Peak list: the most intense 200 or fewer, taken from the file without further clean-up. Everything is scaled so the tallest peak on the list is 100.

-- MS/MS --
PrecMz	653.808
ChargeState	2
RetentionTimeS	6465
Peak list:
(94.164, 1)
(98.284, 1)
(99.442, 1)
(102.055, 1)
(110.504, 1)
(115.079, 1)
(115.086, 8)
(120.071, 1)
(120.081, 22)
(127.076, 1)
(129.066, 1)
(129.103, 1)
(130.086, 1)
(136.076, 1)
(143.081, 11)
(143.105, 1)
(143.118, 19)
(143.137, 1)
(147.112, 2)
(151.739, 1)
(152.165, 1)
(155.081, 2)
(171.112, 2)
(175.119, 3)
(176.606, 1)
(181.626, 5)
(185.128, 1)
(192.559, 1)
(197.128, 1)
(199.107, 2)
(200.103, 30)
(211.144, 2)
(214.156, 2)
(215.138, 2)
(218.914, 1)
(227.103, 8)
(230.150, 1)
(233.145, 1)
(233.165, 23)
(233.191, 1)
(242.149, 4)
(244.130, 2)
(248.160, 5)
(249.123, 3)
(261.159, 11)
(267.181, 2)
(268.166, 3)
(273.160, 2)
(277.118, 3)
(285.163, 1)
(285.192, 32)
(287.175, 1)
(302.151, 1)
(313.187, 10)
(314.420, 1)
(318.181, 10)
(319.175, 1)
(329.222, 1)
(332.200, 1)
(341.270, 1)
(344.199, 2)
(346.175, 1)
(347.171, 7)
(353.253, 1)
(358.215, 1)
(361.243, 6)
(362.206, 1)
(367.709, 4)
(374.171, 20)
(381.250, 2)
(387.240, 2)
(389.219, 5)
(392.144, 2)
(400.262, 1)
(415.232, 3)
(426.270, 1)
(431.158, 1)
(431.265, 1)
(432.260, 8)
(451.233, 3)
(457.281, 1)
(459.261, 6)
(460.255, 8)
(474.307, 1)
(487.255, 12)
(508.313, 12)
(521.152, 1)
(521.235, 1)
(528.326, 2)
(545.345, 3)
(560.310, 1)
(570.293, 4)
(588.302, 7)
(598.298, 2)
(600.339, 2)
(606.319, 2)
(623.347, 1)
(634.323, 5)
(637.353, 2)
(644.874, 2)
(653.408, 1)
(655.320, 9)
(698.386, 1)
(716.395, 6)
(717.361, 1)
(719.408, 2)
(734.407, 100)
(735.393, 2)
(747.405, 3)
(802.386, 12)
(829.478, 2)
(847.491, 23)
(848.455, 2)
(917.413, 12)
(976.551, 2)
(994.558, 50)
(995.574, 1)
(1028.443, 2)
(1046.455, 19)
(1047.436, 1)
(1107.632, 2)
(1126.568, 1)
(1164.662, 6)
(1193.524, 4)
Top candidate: LFEDFGFFER
Assignment confidence: high, 95%
Calculated monoisotopic mass: 1305.6030 Da
Cleavages seen: 7 of 9
Residues whose order the peaks leave open: F5-G6, F8-E9
Annotated peaks:
102.055 Imm-E
120.081 Imm-F
175.119 y1
233.165 a2
261.159 b2
362.206 a3
451.233 y3
598.298 y4
802.386 y6
917.413 y7
1028.443 y8-H2O
1046.455 y8
1193.524 y9

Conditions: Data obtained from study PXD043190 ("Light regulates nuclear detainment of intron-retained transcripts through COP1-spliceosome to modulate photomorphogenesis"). The analysed material came from Arabidopsis thaliana. Experimental condition: genotype: DCS2 overexpression (YFP tag); treatment: immunoprecipitation bait DCS2 (YFP tag). The protease used was trypsin. Peptides were fragmented with HCD and the spectra were recorded on Orbitrap Fusion.